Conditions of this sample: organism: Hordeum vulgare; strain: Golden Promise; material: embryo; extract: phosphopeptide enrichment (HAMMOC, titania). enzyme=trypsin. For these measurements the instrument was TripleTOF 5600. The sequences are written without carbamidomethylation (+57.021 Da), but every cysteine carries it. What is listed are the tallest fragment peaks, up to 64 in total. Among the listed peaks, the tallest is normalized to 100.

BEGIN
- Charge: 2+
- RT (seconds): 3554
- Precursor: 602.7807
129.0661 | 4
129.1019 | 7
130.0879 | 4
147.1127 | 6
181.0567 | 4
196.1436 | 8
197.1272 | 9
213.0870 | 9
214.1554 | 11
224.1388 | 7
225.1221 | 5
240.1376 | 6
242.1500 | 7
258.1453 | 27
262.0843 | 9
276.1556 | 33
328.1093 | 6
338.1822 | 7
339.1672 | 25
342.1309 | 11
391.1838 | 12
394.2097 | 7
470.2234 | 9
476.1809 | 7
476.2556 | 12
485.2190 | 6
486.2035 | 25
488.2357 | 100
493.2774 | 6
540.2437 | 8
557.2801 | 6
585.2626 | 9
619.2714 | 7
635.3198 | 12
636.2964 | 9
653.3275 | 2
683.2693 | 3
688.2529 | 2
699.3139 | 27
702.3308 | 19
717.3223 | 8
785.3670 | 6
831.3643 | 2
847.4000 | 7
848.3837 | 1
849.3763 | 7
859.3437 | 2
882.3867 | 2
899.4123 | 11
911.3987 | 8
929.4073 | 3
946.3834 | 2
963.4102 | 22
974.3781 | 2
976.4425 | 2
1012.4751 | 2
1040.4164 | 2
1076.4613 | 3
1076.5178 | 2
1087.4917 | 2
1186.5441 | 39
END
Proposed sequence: QLNM(+15.99)VDPDEK, firm
Mods: oxidation on M4 | Molecular formula: C49H81N13O20S | Error: +2.2 ppm | Explained intensity: 69% | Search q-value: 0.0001
Ions assigned:
* 129.10 = y1-H2O
* 130.09 = y1-NH3
* 147.11 = y1
* 213.09 = internal-DP
* 214.16 = a2
* 224.14 = b2-H2O
* 225.12 = b2-NH3
* 242.15 = b2
* 258.15 = y2-H2O
* 262.08 = internal-NM(+15.99)
* 276.16 = y2
* 338.18 = b3-H2O
* 339.17 = b3-NH3
* 342.13 = internal-PDE
* 391.18 = y3
* 470.22 = y4-H2O
* 476.18 = internal-NM(+15.99)VD
* 485.22 = b4-H2O
* 486.20 = b4-NH3
* 488.24 = y4
* 653.33 = b6-CH4SO
* 699.31 = b6-H2O
* 702.33 = y6
* 717.32 = b6
* 785.37 = y7-CH4SO
* 899.41 = y8-CH4SO
* 911.40 = b8-H2O
* 929.41 = b8
* 946.38 = y8-NH3
* 963.41 = y8